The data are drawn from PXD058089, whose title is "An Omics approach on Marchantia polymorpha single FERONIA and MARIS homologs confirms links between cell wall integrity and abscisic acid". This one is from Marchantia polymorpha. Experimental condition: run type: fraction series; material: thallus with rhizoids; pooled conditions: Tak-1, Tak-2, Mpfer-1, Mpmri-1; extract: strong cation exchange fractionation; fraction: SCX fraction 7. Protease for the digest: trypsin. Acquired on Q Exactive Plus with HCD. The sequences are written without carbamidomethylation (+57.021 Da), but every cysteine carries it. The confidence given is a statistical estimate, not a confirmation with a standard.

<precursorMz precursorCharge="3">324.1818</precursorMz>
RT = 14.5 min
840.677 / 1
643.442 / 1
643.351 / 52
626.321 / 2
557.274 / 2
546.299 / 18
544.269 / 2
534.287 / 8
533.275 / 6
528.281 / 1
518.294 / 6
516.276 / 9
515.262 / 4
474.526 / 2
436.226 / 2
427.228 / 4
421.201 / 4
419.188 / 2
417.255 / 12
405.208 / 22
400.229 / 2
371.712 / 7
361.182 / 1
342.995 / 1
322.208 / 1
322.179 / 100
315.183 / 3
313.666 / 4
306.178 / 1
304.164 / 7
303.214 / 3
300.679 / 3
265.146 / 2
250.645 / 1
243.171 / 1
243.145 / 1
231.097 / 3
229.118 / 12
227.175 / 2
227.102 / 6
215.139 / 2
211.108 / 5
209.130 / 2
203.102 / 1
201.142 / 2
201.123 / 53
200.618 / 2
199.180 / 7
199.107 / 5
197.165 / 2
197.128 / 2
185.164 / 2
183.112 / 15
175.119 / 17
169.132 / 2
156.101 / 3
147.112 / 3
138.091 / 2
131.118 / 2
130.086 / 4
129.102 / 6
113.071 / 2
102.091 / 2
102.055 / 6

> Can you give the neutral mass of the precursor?
First m/z − 1.00728, then × 3: 969.524 Da.

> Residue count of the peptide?
8 amino acid residues.

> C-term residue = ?
Arginine (R)

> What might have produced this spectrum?
#1 VEVPENKR 99%

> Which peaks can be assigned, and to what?
102.055,immonium E
169.132,internal-VP-CO
175.119,y1
197.128,internal-VP
199.107,internal-PE-CO
200.618,y3-NH3²⁺
201.123,a2
209.130,y3²⁺
211.108,b2-H2O
227.102,internal-PE
229.118,b2
243.145,internal-NK
303.214,y2
313.666,y5-NH3²⁺
322.179,y5²⁺
371.712,y6²⁺
400.229,y3-NH3
417.255,y3
427.228,y7-H2O²⁺
528.281,y4-H2O
546.299,y4
626.321,y5-NH3
643.351,y5

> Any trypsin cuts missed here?
1 missed, following K7.

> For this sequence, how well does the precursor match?
The computed m/z is 324.1821; the error is therefore -0.8 ppm.

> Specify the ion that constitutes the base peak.
m/z 322.179: y5²⁺, the last 5 residues (PENKR), charge 2+.

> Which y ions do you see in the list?
y1, y2, y3, y4, y5 and y6.